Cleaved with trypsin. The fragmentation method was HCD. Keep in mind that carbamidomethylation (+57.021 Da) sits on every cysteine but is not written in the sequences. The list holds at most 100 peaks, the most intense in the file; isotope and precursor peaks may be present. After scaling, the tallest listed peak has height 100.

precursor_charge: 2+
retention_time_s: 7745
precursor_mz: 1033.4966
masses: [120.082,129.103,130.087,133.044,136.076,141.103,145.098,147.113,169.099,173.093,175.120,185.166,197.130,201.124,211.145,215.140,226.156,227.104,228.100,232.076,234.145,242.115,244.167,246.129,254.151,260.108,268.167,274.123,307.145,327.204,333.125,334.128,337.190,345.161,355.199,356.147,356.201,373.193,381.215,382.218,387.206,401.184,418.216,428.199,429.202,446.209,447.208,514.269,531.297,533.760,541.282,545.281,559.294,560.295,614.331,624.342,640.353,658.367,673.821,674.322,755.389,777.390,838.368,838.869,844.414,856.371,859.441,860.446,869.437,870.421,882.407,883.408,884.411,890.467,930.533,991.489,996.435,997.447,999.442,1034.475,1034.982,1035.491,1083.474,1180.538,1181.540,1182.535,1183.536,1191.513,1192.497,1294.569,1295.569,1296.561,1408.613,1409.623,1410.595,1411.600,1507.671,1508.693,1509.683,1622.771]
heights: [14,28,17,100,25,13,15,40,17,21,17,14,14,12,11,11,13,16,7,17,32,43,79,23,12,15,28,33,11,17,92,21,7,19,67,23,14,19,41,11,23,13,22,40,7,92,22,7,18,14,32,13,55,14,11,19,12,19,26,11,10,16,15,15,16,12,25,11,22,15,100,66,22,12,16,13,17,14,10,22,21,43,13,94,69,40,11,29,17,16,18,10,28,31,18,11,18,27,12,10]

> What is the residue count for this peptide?
The peptide has 19 residues.

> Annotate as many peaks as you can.
147.113 (y1), 234.145 (y2), 381.215 (y3), 624.342 (y6), 996.435 (y9), 1083.474 (y10), 1180.538 (y11), 1294.569 (y12), 1408.613 (y13), 1507.671 (y14), 173.093 (b2), 333.125 (b3), 446.209 (b4), 559.294 (b5), 658.367 (b6), 129.103 (y1-H2O), 130.087 (y1-NH3), 428.199 (b4-H2O), 541.282 (b5-H2O), 640.353 (b6-H2O), 755.389 (b7-NH3), 869.437 (b8-NH3), 145.098 (a2), 418.216 (a4), 531.297 (a5), 327.204 (int(IVN)), 345.161 (int(ACL)), 387.206 (int(CLI)), 120.082 (imm(F)), 133.044 (imm(C(cam))), 334.128 (b3 13C), 382.218 (y3 13C), 429.202 (b4-H2O 13C), 560.295 (b5 13C), 997.447 (y9 13C), 1181.540 (y11 13C), 1182.535 (y11 13C2), 1183.536 (y11 13C3), 1295.569 (y12 13C), 1409.623 (y13 13C)

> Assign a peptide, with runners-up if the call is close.
* TACLIVNNPSN[+0.9840]PCGSVFSK: 0.99

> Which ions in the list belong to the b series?
b2, b3, b4, b5 and b6.

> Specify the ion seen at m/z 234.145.
Peak m/z 234.145 -> y2: the last 2 residues (SK), charge 1+.